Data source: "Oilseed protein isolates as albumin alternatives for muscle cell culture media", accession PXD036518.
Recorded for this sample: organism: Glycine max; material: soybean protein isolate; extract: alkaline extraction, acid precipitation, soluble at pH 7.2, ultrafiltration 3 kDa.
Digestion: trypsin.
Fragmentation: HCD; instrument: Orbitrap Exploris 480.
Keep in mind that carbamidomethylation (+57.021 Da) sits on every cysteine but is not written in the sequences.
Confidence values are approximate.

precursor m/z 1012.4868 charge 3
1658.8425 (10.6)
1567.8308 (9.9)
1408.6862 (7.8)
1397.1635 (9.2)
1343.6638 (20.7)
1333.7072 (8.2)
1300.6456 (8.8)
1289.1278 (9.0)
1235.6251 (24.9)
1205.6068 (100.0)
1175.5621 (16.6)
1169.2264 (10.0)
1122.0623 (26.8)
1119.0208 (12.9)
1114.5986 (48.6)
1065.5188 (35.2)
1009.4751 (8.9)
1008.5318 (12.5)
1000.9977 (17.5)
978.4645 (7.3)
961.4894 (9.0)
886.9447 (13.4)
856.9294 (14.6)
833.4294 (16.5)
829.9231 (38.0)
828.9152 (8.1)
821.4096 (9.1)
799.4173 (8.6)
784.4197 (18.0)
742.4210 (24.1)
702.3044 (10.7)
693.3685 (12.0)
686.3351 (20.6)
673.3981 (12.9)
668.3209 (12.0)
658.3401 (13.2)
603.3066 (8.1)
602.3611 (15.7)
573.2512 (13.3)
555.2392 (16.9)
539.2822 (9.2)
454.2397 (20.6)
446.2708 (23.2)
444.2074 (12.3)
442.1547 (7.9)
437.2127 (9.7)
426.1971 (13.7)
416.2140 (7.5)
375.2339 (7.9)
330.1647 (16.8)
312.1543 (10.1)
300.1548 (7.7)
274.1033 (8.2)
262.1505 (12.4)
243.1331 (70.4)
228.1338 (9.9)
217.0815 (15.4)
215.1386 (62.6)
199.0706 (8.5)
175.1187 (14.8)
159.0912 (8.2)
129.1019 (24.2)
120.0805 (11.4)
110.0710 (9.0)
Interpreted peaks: y11 = 1205.6068, b2 = 243.1331, a2 = 215.1386, y15^2 = 829.9231, y4 = 446.2708, int. PNNK = 454.2397, b6-H2O = 555.2392, b3 = 330.1647, y8 = 833.4294, y6 = 602.3611, int. ES = 217.0815, y1 = 175.1187, y16^2 = 886.9447, b6 = 573.2512, y7 = 673.3981, y2 = 262.1505, imm. F = 120.0805, b7-H2O = 702.3044, y15 = 1658.8425, b3-H2O = 312.1543, int. AGV = 228.1338, y25^2 = 1397.1635, y15-NH3^2 = 821.4096, y9 = 961.4894, y23^2 = 1289.1278, int. ES-H2O = 199.0706, int. SEG = 274.1033, y12 = 1333.7072, imm. W = 159.0912, y11^2 = 603.3066, y3 = 375.2339
Leading candidate: IESEGGFIE[+14.0157]TWNPNNKPFQCAGVALSR
P(correct): 0.80
Lower-ranked matches: IESEGGIFE[+14.0157]TWNPNNKPFQCAGVALSR (prob. 0.05)
The order of two neighbouring residues is in doubt.
Neutral mass: 3034.439 Da